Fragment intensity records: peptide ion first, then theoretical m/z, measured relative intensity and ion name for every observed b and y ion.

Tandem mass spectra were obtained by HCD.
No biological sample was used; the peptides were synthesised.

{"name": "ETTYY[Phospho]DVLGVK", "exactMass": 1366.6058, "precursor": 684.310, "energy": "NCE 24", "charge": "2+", "ms2": [[147.113, 16, "y1"], [231.098, 11, "b2"], [246.181, 3, "y2"], [303.203, 36, "y3"], [332.145, 4, "b3"], [416.287, 12, "y4"], [515.355, 5, "y5"], [518.741, 50, "y8²⁺"], [569.265, 100, "y9²⁺"], [619.789, 7, "y10²⁺"], [630.382, 18, "y6"], [873.412, 66, "y7"], [1036.475, 38, "y8"], [1065.418, 2, "b8"], [1137.523, 29, "y9"]]}

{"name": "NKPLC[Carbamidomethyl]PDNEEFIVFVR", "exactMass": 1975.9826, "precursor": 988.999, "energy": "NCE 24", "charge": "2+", "ms2": [[175.119, 4, "y1"], [243.145, 11, "b2"], [274.187, 2, "y2"], [421.256, 7, "y3"], [453.282, 5, "b4"], [520.324, 3, "y4"], [613.313, 14, "b5"], [762.861, 12, "y12²⁺"], [780.477, 2, "y6"], [825.392, 5, "b7"], [867.930, 100, "y14²⁺"], [931.977, 6, "y15²⁺"], [939.435, 2, "b8"], [1152.605, 5, "y9"], [1364.684, 35, "y11"], [1457.673, 1, "b12"], [1524.715, 9, "y12"], [1556.741, 2, "b13"], [1734.852, 24, "y14"], [1802.878, 2, "b15"]]}

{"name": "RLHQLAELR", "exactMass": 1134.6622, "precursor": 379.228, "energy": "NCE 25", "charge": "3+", "ms2": [[175.119, 11, "y1"], [204.129, 17, "b3²⁺"], [244.645, 3, "y4²⁺"], [268.159, 96, "b4²⁺"], [270.192, 12, "b2"], [288.203, 47, "y2"], [301.187, 2, "y5²⁺"], [324.701, 25, "b5²⁺"], [360.219, 10, "b6²⁺"], [365.216, 3, "y6²⁺"], [407.251, 81, "b3"], [417.246, 29, "y3"], [424.741, 7, "b7²⁺"], [433.746, 4, "y7²⁺"], [488.283, 100, "y4"], [490.288, 3, "y8²⁺"], [535.310, 32, "b4"], [601.367, 51, "y5"], [648.394, 2, "b5"], [729.425, 10, "y6"]]}

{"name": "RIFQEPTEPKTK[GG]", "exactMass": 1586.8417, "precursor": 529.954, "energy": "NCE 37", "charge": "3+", "ms2": [[261.156, 8, "y1"], [270.192, 19, "b2"], [273.163, 6, "b4²⁺"], [294.179, 5, "y4²⁺"], [362.203, 29, "y2"], [417.261, 48, "b3"], [457.751, 3, "y7²⁺"], [490.298, 11, "y3"], [545.319, 68, "b4"], [587.351, 77, "y4"], [674.362, 100, "b5"], [716.394, 6, "y5"], [771.415, 3, "b6"], [817.441, 8, "y6"], [872.462, 7, "b7"], [914.494, 11, "y7"], [1001.505, 14, "b8"]]}

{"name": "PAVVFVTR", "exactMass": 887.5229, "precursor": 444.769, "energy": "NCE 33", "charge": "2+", "ms2": [[169.097, 100, "b2"], [175.119, 17, "y1"], [268.166, 36, "b3"], [276.167, 5, "y2"], [367.234, 4, "b4"], [375.235, 11, "y3"], [522.303, 56, "y4"], [621.372, 77, "y5"], [720.440, 82, "y6"], [791.477, 71, "y7"]]}

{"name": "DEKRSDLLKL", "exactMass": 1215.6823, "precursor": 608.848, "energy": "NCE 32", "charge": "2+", "ms2": [[260.197, 33, "y2"], [366.170, 4, "b6²⁺"], [422.712, 7, "b7²⁺"], [486.814, 9, "y8²⁺"], [543.301, 29, "b9²⁺"], [551.335, 5, "y9²⁺"], [731.332, 28, "b6"], [844.416, 31, "b7"], [957.500, 100, "b8"]]}

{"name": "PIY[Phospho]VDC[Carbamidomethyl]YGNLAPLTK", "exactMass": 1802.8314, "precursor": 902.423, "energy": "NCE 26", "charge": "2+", "ms2": [[147.113, 4, "y1"], [211.144, 19, "b2"], [248.160, 8, "y2"], [454.174, 32, "b3"], [458.297, 100, "y4"], [529.334, 21, "y5"], [553.242, 27, "b4"], [642.419, 3, "y6"], [668.269, 16, "b5"], [813.483, 21, "y8"], [828.300, 8, "b6"], [853.897, 2, "y14²⁺"], [976.546, 9, "y9"], [991.363, 7, "b7"], [1162.427, 8, "b9"], [1251.604, 33, "y11"], [1275.512, 14, "b10"], [1346.549, 26, "b11"], [1350.672, 19, "y12"], [1593.702, 21, "y13"]]}

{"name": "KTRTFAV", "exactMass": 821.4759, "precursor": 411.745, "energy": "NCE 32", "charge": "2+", "ms2": [[118.086, 33, "y1"], [189.123, 16, "y2"], [244.153, 1, "b4²⁺"], [317.687, 6, "b5²⁺"], [336.192, 1, "y3"], [353.206, 14, "b6²⁺"], [386.251, 3, "b3"], [487.299, 4, "b4"], [593.341, 17, "y5"], [634.367, 16, "b5"], [694.388, 100, "y6"], [705.404, 31, "b6"]]}

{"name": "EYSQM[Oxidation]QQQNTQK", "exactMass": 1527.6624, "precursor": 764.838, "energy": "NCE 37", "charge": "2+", "ms2": [[147.113, 70, "y1"], [275.171, 42, "y2"], [293.113, 26, "b2"], [376.219, 86, "y3"], [490.262, 100, "y4"], [618.321, 65, "y5"], [746.379, 60, "y6"], [874.438, 56, "y7"], [1021.473, 21, "y8"], [1236.564, 16, "y10"]]}